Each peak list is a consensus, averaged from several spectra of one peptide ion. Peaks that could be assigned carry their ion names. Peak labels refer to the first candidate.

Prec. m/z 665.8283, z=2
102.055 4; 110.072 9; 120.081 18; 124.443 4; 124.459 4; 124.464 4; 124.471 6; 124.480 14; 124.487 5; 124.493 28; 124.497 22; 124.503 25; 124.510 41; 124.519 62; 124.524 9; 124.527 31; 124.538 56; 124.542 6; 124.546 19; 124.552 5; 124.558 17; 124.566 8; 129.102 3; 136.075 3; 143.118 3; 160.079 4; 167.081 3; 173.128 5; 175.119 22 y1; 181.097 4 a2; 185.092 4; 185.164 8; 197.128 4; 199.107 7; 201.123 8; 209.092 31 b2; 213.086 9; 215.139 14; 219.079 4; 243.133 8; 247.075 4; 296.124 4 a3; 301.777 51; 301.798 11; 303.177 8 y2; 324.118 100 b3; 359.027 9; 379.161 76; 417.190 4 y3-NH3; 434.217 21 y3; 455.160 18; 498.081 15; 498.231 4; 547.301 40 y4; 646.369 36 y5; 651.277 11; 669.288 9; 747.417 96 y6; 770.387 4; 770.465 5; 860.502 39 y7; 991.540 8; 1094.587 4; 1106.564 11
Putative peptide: E[-18.0106]PDM[+15.9949]LTVIMQR (prob. 99%)
PTMs: cyclisation to pyroglutamate on E1 and oxidation on M4
Elemental formula: C56H95N15O18S2
Calculated mass: 1329.6421 Da
Cleavages seen: 9 of 10
Protein match: Protein TraW (traW, P18472)
Location: 32-42

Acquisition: Organism(s): Escherichia coli. How were the ions fragmented? By HCD.